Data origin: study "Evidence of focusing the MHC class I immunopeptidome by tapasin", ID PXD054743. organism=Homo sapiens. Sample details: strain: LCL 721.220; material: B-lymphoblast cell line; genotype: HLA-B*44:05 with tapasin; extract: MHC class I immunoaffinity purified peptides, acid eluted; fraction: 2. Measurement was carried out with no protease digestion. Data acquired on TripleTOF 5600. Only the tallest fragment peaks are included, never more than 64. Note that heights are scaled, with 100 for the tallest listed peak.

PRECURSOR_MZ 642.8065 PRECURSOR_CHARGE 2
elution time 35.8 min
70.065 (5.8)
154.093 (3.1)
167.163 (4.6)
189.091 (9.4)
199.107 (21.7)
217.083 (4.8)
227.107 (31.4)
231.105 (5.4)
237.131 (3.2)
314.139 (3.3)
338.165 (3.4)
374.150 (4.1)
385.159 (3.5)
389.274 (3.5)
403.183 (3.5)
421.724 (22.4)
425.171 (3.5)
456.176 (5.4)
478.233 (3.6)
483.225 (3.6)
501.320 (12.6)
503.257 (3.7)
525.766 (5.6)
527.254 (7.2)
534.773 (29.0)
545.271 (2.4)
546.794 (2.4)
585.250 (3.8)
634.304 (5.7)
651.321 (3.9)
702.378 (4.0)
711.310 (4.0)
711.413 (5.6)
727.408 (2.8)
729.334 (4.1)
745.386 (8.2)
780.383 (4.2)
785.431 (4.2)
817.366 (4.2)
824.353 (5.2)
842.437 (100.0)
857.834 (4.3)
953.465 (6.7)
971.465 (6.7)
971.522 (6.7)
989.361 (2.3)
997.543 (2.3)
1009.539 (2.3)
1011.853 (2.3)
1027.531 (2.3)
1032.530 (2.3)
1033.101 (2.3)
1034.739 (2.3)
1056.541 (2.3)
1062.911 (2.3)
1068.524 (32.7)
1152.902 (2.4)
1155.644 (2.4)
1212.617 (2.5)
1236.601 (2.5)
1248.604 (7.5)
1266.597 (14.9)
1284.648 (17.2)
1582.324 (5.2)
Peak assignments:
501.32  y4
745.39  y6
842.44  y7
421.72  y7(2+)
971.47  y8
1068.52  y9
534.77  y9(2+)
217.08  b2
314.14  b3
953.47  y8-H2O
525.77  y9-H2O(2+)
425.17  b4-H2O
634.30  p-NH3(2+)
456.18  int(PEDN)
70.07  P immonium
Peptide matches:
#1 SEPEPEDNVRL 0.99
Elemental formula: C53H85N15O22; Calculated mass: 1283.5994 Da; Share of listed intensity explained: 50%; Cleavages seen: 5 of 10; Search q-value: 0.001; Measured neutral mass: 1283.598 Da; Stretches of unproven order: S1-E2, E6-D7, N8-L11